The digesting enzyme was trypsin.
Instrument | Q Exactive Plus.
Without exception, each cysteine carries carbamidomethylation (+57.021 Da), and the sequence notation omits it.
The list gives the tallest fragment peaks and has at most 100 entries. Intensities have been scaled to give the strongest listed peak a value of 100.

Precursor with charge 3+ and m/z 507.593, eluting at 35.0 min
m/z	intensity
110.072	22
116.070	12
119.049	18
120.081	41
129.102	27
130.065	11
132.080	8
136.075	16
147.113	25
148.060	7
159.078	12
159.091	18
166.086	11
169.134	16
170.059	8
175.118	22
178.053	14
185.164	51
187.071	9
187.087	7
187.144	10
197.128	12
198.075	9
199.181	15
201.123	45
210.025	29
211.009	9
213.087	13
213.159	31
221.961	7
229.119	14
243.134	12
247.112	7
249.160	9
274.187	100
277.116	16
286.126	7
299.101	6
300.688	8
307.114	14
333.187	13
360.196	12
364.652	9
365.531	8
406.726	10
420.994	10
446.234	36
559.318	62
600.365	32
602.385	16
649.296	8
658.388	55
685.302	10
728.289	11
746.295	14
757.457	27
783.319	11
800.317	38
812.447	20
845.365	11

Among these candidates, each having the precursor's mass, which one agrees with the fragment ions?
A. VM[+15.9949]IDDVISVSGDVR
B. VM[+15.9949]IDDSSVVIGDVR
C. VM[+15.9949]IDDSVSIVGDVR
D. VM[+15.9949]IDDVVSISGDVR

Answer: B, VM[+15.9949]IDDSSVVIGDVR. Match counts for b and y ions: 5 for A, 8 for B, 6 for C and 5 for D.

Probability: 99%
Interpreted peaks:
ion	m/z
y1 +R	175.118
y2 +V	274.187
y4 +GD	446.234
y5 +I	559.318
y6 +V	658.388
y7 +V	757.457
b2 +VM[+15.9949]	247.112
b3 +I	360.196
b7-H2O	746.295
b8-H2O	845.365